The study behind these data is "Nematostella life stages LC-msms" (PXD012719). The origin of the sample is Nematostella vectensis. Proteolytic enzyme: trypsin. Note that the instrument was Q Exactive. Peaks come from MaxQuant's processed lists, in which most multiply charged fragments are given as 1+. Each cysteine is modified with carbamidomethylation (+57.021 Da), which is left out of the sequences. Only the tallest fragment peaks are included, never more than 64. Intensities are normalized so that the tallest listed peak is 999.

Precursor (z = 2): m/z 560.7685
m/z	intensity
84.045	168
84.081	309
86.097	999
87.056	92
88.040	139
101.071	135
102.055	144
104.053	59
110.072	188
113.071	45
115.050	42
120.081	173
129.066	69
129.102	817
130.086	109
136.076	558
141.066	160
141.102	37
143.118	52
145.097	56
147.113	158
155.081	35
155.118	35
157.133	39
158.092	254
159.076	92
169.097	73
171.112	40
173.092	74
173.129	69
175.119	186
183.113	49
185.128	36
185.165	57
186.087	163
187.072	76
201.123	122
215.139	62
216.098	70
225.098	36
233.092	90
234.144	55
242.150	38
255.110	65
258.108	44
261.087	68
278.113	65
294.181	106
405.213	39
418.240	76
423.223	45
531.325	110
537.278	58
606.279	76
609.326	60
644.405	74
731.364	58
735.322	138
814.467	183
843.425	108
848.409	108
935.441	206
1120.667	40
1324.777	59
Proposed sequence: YNSFSVEFK
Chance of being right: 0.99
Chemical formula: C53H73N11O16 | Matched intensity: 38% | Bond coverage: 5 of 8 | Protein: Signal transducer and activator of transcription (NEMVEDRAFT_v1g241935, A7S084) | Species: Nematostella vectensis | Neutral mass: 1119.522 Da | Order taken from the database: Y1-N2, S3-F4, S5-V6
Fragment annotation:
y1 147.113
y2 294.181
y3 423.223
y5 609.326
y7 843.425
b2 278.113
y1-H2O 129.102
y1-NH3 130.086
y3-H2O 405.213
b2-NH3 261.087
imm(E-H2O) 84.045
imm(K-NH3) 84.081
imm(N) 87.056
imm(E) 102.055
imm(F) 120.081
imm(Y) 136.076